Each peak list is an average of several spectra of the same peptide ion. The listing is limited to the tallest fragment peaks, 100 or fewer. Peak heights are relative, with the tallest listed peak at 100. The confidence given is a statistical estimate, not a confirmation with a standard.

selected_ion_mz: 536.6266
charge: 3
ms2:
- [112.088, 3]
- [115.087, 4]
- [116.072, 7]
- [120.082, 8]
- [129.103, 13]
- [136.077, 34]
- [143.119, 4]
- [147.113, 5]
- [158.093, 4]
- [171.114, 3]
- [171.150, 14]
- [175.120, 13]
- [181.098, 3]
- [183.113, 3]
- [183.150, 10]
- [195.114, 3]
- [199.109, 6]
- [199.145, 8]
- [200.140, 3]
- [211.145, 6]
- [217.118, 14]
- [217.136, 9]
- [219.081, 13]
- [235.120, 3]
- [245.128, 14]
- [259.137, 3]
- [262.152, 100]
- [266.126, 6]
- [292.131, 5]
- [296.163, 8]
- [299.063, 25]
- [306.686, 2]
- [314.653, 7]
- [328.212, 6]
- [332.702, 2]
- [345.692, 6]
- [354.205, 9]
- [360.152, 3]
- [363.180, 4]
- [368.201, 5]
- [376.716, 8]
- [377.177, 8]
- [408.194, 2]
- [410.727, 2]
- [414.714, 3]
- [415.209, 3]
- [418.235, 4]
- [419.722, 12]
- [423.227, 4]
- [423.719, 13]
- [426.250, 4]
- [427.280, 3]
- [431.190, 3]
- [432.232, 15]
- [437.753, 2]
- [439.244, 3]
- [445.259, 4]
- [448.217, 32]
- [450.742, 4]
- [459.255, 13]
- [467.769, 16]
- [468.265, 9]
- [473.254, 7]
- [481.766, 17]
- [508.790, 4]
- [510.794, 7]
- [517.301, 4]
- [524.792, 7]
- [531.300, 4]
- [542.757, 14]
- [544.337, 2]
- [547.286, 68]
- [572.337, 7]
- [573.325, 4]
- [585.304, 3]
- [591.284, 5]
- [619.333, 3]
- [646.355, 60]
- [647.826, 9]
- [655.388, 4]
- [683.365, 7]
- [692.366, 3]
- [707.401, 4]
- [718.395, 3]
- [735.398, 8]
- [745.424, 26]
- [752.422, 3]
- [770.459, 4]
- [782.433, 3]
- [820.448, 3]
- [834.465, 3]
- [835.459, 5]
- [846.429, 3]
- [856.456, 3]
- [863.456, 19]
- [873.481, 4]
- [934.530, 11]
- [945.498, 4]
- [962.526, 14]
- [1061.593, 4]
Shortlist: {"KR[Carbamyl]PFYQVVVADSR": "99%"}
Explained intensity: 62%
Annotated peaks:
262.152,y2
547.286,y5
646.355,y6
136.077,immonium Y
448.217,y4
745.424,y7
863.456,b6
481.766,b7^2
432.232,b6^2
171.150,internal VV-CO
962.526,b7
245.128,y2-NH3
423.719,b6-NH3^2
175.120,y1
934.530,a7
120.082,immonium F
199.145,internal VV
377.177,y3
735.398,b5
473.254,b7-NH3^2
572.337,b4
328.212,b2
292.131,internal YQ
835.459,a6
368.201,b5^2
158.093,y1-NH3
143.119,internal VA-CO
531.300,b8^2
1061.593,b8
707.401,a5
873.481,y8
423.227,b6-H2O^2
945.498,b7-NH3
856.456,y8-NH3
171.114,internal VA
112.088,immonium R-NH3
846.429,b6-NH3
431.190,y4-NH3
360.152,y3-NH3
408.194,internal PFY
544.337,a4

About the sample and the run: Sample species: Escherichia coli. Fragmentation used: HCD.